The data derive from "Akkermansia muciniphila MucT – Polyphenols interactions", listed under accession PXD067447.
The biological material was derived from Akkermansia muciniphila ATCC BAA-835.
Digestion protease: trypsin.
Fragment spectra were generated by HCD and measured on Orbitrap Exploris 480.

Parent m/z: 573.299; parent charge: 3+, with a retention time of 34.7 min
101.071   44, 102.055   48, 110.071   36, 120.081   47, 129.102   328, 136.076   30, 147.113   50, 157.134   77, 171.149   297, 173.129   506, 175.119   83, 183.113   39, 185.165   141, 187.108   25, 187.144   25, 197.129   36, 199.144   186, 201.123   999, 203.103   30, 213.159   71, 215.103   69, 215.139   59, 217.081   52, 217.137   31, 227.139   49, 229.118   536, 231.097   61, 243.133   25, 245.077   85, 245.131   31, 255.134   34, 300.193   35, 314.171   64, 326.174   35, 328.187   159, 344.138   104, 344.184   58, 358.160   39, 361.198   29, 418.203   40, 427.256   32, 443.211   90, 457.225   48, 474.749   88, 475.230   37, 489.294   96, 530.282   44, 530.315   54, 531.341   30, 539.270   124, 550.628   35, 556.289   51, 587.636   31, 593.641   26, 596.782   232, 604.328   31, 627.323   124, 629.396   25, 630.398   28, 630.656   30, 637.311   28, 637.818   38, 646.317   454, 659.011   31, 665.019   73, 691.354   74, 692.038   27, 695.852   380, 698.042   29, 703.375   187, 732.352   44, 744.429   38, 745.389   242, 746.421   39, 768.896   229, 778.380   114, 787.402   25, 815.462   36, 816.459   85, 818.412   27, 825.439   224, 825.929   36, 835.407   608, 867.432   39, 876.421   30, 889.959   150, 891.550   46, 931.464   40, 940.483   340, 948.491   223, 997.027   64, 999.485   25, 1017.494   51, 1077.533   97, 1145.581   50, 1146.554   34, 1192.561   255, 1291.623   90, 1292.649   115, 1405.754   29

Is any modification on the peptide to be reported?
Negative.

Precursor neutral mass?
1716.875 Da, obtained as 3 × (m/z − 1.00728).

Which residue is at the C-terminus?
Arginine, R.

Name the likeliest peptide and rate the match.
DLVVVDELGSSDKWR
P(correct): 0.99

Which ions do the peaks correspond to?
* 175.119 = y_1
* 361.198 = y_2
* 489.294 = y_3
* 691.354 = y_5
* 778.380 = y_6
* 835.407 = y_7
* 418.203 = y_7^2
* 948.491 = y_8
* 474.749 = y_8^2
* 1077.533 = y_9
* 539.270 = y_9^2
* 1192.561 = y_10
* 596.782 = y_10^2
* 1291.623 = y_11
* 646.317 = y_11^2
* 695.852 = y_12^2
* 745.389 = y_13^2
* 229.118 = b_2
* 328.187 = b_3
* 427.256 = b_4
* 931.464 = y_8-NH3
* 637.311 = y_11-H2O^2
* 201.123 = a_2
* 300.193 = a_3
* 171.149 = int VV-CO
* 185.165 = int LV-CO
* 187.108 = int VD-CO
* 199.144 = int VV
* 213.159 = int LV
* 215.103 = int VD
* 215.139 = int EL-CO
* 217.081 = int DE-CO
* 243.133 = int EL
* 245.077 = int DE
* 314.171 = int VVD
* 358.160 = int DEL
* 443.211 = int VVDE
* 102.055 = imm E
* 637.818 = y_11-H2O^2 isotope

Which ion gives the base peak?
Ion a_2 is the peak at m/z 201.123: the first 2 residues (DL), charge 1+, minus CO.

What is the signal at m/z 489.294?
The annotation at m/z 489.294 is y_3, which stands for the last 3 residues (KWR), charge 1+.

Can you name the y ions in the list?
y1, y2, y3, y5, y6, y7, y8, y9, y10, y11, y12 and y13.

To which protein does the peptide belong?
ADP-L-glycero-D-manno-heptose-6-epimerase (hldD, B2UQ57), residues 26 to 40.